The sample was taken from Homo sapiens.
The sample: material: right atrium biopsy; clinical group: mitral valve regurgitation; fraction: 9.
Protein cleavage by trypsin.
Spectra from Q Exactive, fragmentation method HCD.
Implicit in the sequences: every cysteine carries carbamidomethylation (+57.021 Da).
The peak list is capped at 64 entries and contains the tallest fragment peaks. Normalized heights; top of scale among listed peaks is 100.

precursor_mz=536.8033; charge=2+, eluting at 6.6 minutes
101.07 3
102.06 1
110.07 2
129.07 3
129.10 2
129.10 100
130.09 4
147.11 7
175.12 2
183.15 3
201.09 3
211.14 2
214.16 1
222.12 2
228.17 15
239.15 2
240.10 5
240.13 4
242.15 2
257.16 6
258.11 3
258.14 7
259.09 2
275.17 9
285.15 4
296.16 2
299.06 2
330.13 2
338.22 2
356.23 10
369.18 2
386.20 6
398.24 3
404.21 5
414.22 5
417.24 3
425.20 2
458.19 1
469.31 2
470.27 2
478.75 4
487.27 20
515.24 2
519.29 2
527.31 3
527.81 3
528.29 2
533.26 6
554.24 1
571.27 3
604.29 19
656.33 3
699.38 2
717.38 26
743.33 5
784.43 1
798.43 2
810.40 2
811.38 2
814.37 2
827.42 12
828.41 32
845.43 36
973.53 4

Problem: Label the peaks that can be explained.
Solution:
- 129.10: y1-H2O
- 845.43: y7
- 828.41: y7-NH3
- 717.38: y6
- 487.27: y8++
- 604.29: y5
- 228.17: b2
- 827.42: y7-H2O
- 356.23: b3
- 275.17: y2
- 258.14: y2-NH3
- 147.11: y1
- 533.26: y4
- 257.16: y2-H2O
- 386.20: y3-H2O
- 240.10: internal-EQ-H2O
- 404.21: y3
- 414.22: y7-H2O++
- 973.53: y8
- 478.75: y8-NH3++
- 130.09: y1-NH3
- 101.07: imm. Q
- 201.09: internal-AE
- 258.11: internal-EQ
- 528.29: p-NH3++
- 211.14: b2-NH3
- 515.24: y4-H2O
- 469.31: b4
- 242.15: internal-QL
- 338.22: b3-H2O
- 259.09: internal-EE
- 798.43: b7
- 330.13: internal-AEE
- 102.06: imm. E
- 458.19: internal-AEEQ
- 214.16: internal-QL-CO

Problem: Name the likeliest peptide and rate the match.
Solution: VKQLAEEQK (firm)

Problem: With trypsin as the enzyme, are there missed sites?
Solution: 1 altogether: after K2.

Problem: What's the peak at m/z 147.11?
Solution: The ion y1 gives the peak at m/z 147.11; it corresponds to the last residue (K), charge 1+.

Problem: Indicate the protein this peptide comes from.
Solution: Large ribosomal subunit protein mL64 (GADD45GIP1, Q8TAE8), residues 105 to 113.